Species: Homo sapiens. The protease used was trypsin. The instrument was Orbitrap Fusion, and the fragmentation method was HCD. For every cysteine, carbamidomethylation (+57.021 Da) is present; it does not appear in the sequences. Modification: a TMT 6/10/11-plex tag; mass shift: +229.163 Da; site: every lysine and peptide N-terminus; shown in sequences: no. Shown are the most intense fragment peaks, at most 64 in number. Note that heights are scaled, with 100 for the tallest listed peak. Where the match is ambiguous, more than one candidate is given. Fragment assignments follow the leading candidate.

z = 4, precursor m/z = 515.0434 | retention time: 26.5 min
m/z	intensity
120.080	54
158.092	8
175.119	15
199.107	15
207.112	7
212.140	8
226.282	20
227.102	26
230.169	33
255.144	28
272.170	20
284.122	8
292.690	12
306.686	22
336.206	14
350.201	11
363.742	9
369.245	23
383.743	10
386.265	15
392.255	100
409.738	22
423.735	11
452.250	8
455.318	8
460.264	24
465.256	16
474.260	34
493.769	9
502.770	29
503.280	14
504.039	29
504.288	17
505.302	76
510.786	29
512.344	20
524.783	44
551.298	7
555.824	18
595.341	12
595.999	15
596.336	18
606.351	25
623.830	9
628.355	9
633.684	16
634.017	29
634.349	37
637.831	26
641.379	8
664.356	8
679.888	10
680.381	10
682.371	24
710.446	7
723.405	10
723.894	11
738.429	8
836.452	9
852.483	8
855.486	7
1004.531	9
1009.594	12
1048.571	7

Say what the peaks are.
imm F	120.080
y1-NH3+	158.092
y1+	175.119
TP internal	199.107
PE internal	227.102
cleaved tag	230.169
y2-NH3+	255.144
y2+	272.170
PEG internal	284.122
b3++	306.686
b4++	350.201
y4++	363.742
y5-NH3++	383.743
b1+	386.265
y5++	392.255
b5++	423.735
PK internal	455.318
b6-H2O++	465.256
b6++	474.260
y7++	505.302
precursor-NH3++++	510.786
b7++	524.783
y8++	555.824
b3-NH3+	595.341
b12+++	595.999
b12+++ M+1	596.336
y9++	606.351
b13+++	628.355
b9++	637.831
EGPK internal	641.379
y10++	679.888
b4-NH3+	682.371
y11++	723.405
PEGPK internal	738.429
y13++	836.452
y7+	1009.594
b7+	1048.571

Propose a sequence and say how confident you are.
RPESFTTPEGPKPR
Match confidence: 99%